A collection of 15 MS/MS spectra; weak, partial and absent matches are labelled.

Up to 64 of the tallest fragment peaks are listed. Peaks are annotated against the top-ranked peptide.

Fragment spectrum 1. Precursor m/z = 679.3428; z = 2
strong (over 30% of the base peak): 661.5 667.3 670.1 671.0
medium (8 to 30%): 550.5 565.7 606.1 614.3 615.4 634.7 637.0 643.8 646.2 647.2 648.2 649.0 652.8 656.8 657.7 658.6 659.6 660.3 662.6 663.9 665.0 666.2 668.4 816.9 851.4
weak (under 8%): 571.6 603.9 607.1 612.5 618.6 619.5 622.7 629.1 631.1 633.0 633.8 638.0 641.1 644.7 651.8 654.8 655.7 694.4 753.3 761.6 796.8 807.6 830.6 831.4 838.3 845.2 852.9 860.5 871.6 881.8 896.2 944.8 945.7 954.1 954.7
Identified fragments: none made
Possible sequences: none found

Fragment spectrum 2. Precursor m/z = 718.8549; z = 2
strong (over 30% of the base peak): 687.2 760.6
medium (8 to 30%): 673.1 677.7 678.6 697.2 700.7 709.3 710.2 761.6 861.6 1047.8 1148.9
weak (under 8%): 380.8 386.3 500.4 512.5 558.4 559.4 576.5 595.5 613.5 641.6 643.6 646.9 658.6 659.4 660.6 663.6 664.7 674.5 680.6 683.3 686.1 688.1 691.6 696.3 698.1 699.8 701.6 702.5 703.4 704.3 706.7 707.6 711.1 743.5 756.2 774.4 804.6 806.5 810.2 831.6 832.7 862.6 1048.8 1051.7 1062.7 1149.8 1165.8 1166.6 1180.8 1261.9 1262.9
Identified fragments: none made
Possible sequences: unidentified

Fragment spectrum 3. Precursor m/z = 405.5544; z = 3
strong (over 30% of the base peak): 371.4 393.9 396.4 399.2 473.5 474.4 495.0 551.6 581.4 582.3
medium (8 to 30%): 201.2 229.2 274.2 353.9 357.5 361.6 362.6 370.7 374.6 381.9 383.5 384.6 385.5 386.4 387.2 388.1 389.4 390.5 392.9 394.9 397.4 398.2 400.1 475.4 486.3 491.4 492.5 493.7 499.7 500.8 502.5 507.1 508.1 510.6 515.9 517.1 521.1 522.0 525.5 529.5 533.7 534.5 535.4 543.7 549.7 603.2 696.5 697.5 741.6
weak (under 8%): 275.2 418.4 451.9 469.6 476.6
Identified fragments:
274.2: y2
474.4: y4
603.2: y5
495.0: y8++
551.6: y9++
371.4: b6++
521.1: b9++
475.4: y4 isotope
Possible sequences:
- LLRDNEAEVR (70%)

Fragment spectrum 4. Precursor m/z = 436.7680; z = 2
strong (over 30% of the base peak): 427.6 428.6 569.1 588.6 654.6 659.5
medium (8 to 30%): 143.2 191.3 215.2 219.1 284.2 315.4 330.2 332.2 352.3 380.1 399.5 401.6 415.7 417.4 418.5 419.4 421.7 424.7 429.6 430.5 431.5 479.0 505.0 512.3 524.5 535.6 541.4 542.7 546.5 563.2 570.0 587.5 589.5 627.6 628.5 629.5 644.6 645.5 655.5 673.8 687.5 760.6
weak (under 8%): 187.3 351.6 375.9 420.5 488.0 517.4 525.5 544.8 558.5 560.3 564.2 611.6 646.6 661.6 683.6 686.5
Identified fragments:
315.4: y3
541.4: y5
654.6: y6
219.1: b2
332.2: b3
558.5: b5
427.6: parent-H2O++
655.5: y6 isotope
Possible sequences:
- SMLILAPK (65%)

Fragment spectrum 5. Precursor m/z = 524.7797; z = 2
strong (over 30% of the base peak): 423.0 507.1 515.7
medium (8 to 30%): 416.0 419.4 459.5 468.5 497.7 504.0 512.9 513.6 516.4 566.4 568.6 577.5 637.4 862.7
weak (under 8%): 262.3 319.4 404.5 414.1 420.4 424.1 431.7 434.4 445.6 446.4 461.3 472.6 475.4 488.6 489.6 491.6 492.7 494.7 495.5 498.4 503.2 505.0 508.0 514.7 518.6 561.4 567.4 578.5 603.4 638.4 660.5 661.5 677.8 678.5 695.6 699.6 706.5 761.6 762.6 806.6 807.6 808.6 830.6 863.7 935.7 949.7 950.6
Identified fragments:
446.4: y4
561.4: y5
660.5: y6
862.7: y8
603.4: b6
423.0: y8-H2O++
515.7: parent-H2O++
863.7: y8 isotope
Possible sequences:
- VSTTVDDALK (75%)

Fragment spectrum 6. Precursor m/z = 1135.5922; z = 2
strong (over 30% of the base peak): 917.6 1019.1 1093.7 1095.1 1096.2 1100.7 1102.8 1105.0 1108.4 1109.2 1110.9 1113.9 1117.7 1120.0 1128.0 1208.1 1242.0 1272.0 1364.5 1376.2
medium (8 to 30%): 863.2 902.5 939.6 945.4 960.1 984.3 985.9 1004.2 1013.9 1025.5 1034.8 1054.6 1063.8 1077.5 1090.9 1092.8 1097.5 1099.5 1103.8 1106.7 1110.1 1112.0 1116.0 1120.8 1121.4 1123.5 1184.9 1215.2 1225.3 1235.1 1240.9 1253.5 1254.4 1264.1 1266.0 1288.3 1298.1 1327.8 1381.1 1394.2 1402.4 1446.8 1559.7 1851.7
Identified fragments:
1128.0: y11
917.6: y9 or b10
1240.9: y12 or b13
Possible sequences:
- LSQSSGTGQALLPLPQQGTSGSR (40%)

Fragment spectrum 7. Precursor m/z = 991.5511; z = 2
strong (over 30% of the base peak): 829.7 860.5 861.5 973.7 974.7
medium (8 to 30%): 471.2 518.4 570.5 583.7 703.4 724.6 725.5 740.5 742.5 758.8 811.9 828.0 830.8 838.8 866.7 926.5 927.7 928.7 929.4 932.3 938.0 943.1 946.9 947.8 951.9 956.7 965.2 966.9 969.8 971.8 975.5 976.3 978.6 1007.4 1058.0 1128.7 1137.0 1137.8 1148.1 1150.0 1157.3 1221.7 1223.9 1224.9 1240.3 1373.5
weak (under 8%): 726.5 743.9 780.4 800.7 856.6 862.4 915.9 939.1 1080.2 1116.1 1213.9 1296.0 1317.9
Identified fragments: none made
Possible sequences: unknown

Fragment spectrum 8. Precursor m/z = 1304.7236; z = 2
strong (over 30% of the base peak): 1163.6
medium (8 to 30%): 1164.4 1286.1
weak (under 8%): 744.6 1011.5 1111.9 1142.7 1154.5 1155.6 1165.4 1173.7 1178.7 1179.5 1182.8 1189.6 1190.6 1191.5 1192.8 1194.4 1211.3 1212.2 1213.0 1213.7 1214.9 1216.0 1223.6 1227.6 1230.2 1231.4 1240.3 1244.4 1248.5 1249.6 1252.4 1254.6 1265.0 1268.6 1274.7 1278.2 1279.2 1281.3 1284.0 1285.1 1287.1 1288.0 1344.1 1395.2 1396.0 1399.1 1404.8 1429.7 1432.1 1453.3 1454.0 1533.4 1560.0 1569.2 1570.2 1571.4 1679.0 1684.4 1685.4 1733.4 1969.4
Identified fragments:
744.6: y6
1286.1: y11
1163.6: y21++
1268.6: y11-NH3
1287.1: y11 isotope
Possible sequences:
- LAVPPYANVDGLIANLQDEILTIR (50%)

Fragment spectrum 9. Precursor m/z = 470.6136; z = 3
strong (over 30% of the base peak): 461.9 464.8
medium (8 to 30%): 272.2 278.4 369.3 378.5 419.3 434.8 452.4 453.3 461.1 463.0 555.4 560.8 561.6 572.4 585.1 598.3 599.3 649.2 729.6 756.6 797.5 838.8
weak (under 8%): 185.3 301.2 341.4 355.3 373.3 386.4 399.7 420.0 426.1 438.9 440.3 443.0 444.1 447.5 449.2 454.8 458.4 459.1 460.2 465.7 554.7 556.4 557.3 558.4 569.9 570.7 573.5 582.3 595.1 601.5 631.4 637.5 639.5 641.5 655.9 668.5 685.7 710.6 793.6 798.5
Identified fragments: none made
Possible sequences: unassigned

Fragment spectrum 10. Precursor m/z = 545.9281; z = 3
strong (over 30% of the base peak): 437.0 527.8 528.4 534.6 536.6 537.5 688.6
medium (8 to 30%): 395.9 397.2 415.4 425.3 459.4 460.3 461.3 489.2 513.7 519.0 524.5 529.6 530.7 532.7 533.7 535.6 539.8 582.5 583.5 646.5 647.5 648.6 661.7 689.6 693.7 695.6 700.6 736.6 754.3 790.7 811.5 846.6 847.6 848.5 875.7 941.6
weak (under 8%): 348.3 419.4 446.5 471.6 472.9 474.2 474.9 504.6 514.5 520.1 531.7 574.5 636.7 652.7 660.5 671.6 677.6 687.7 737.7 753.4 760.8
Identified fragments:
582.5: y5
513.7: y9++
688.6: y12++
527.8: b9++
583.5: y5 isotope
Possible sequences:
- EMHVLSDEIYANSK (55%)

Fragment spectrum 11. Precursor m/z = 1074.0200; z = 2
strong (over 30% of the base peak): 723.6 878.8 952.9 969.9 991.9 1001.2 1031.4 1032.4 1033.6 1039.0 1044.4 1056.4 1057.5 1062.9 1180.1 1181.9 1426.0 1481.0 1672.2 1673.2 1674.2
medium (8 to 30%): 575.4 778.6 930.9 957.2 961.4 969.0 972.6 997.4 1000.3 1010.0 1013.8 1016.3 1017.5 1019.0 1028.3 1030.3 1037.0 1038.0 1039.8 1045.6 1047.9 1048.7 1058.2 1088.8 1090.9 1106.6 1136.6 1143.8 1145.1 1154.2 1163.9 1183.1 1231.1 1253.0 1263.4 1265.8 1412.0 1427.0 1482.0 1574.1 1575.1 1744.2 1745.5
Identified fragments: none made
Possible sequences: no confident match

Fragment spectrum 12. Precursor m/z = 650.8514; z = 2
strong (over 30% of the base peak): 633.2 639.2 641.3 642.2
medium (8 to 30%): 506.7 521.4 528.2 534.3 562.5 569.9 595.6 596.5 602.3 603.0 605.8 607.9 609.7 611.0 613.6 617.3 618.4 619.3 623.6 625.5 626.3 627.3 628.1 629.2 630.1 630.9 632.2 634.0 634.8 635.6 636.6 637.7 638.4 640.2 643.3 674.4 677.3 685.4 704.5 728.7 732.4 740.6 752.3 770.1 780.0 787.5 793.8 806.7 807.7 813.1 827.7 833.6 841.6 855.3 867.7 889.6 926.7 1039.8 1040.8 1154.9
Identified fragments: none made
Possible sequences: unidentified

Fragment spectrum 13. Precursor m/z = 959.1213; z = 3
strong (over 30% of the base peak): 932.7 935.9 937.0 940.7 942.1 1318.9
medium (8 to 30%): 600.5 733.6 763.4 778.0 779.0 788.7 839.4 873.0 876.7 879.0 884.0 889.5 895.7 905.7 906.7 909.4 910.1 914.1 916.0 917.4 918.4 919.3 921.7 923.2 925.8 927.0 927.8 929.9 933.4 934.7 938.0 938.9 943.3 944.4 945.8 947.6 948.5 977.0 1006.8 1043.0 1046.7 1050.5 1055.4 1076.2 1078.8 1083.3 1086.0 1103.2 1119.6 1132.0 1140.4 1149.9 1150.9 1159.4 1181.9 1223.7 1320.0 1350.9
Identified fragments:
905.7: y10
1119.6: y12
879.0: b17++
935.9: b18++
906.7: y10 isotope
Possible sequences:
- NHAVIM[Oxidation]PDASAEATM[Oxidation]NALTGAAFGAAGQR (50%)

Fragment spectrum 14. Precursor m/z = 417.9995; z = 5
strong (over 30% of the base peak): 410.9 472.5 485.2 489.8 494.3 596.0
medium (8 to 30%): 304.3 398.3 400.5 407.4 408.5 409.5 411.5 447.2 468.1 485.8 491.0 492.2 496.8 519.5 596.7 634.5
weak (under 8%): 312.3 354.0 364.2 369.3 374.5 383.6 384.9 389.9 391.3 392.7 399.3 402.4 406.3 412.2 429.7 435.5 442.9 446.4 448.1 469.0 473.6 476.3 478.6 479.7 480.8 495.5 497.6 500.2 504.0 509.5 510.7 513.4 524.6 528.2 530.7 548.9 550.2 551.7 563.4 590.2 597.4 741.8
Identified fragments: none made
Possible sequences: no peptide assigned

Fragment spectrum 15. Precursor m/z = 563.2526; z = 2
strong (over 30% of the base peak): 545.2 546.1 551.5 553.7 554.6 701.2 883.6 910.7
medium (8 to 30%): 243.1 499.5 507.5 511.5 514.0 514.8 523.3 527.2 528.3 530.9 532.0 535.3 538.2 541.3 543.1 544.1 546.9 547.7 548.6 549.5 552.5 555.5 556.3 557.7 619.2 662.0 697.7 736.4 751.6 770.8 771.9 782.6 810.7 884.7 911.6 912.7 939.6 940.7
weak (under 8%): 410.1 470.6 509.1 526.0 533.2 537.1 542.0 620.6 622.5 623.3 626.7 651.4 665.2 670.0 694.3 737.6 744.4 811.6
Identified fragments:
622.5: y5
736.4: y6
883.6: y7
243.1: b2
619.2: b5
554.6: parent-H2O++
737.6: y6 isotope
884.7: y7 isotope
Possible sequences:
- NQFNDSSWK (35%)

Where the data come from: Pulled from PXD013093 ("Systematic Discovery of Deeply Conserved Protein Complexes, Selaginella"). Species sampled: Selaginella moellendorffii. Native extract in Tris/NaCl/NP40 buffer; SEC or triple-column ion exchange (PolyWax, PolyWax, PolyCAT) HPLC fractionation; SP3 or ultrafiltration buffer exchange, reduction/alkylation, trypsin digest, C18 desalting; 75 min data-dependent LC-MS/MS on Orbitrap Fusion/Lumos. Digestion: trypsin. The measurements were made on Orbitrap Fusion Lumos. Expect fragment mass errors of up to 0.5 m/z.